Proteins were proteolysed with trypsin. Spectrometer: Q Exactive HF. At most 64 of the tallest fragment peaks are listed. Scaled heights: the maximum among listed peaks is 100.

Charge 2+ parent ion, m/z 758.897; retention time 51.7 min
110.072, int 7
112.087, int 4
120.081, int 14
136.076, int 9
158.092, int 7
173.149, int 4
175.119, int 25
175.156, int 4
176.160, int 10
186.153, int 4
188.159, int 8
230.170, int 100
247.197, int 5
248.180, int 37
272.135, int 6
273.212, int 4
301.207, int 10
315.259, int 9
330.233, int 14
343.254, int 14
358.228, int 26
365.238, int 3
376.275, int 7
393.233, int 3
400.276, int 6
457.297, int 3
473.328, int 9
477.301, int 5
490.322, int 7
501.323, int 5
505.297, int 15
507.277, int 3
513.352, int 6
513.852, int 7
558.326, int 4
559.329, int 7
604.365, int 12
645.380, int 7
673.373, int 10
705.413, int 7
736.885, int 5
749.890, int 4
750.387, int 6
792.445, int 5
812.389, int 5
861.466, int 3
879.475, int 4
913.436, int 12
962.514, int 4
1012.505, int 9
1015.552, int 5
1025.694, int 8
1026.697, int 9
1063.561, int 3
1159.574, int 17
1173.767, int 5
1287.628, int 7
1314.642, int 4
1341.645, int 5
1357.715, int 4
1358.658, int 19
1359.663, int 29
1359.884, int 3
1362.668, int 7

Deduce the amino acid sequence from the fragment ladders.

The precursor m/z of 758.897 at charge 2+ translates to a neutral mass of 1515.779 Da.

Starting from water plus a proton (19.018), the y series reads from the C-terminus:
y1 175.119: +156.101 = R
y 812.389: +637.270 = a gap that this step does not resolve
y 913.436: +101.047 = T
y 1012.505: +99.069 = V
y 1159.574: +147.069 = F
What is left from the last y ion to MH+: 357.21 = Q with the terminal +229.16

b-ion ladder, read starting at the N-terminus, from a single proton (1.007):
b1 358.228: +357.221 = Q with the terminal +229.16
b2 505.297: +147.069 = F
b3 604.365: +99.068 = V
b4 705.413: +101.048 = T
b5 792.445: +87.032 = S
b6 879.475: +87.030 = S

From b 879.475, y 175.119 and the neutral mass: 463.20 = a gap that this step does not resolve

Putting the steps together: [TMT6plex]-QFVTSS[463.20]R. This is not a full sequence.

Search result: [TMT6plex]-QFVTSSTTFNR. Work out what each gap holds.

463.20 Da is TTFN, whose residues add up to 463.207.
Its calculated mass is 1515.788 Da, and the precursor gives 1515.779.

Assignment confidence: 99%
Ions assigned: immonium R-17 112.09, immonium F 120.08, y(1)-17 158.09, y(1) 175.12, tag ion 230.17, y(2)-17 272.14, a(1) 330.23, b(1) 358.23, a(2) 477.30, b(2) 505.30, b(3) 604.37, b(4) 705.41, precursor-18^2+ 749.89, precursor-17^2+ 750.39, b(5) 792.45, y(7) 812.39, b(6)-18 861.47, b(6) 879.48, y(8) 913.44, b(7)-18 962.51, y(9) 1012.51, b(8)-18 1063.56, y(10) 1159.57